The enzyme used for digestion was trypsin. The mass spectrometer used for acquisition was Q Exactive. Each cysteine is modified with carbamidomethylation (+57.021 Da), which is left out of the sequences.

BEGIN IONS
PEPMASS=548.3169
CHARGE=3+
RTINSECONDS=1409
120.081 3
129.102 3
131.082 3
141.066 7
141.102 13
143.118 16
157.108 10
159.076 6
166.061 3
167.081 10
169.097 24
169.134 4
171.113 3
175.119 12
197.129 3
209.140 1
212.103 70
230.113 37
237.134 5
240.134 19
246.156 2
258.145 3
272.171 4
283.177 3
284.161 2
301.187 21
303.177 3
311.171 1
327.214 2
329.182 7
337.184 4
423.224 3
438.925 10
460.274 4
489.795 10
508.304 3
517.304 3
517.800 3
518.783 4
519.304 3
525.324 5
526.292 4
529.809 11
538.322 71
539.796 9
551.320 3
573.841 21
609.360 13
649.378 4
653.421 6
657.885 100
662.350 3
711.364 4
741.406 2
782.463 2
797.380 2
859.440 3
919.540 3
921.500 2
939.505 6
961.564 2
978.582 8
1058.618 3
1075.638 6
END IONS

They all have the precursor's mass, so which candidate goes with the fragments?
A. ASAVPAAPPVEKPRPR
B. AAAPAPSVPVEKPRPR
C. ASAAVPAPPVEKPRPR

Option A: ASAVPAAPPVEKPRPR. Tally of matched b and y ions: 16 for A, 9 for B and 13 for C.

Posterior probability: 99%
Fragment ions:
657.885,y12^2
538.322,y9^2
212.103,b3-H2O
230.113,b3
169.097,internal PA
301.187,a4
573.841,y10^2
240.134,internal PAA
143.118,internal AV-CO
141.102,internal PA-CO
609.360,y11^2
175.119,y1
529.809,y9-NH3^2
489.795,y8^2
157.108,y1-H2O
978.582,y8
141.066,b2-H2O
329.182,b4
159.076,b2
1075.638,y9
653.421,y5
525.324,y4
649.378,y12-NH3^2
272.171,y2
337.184,internal PAAP
169.134,internal VP-CO
508.304,y4-NH3
171.113,internal AV
131.082,a2
423.224,internal PPVE
551.320,internal PPVEK
1058.618,y9-NH3
197.129,internal VP
258.145,internal EK
782.463,y6
961.564,y8-NH3
327.214,y5^2
311.171,b4-H2O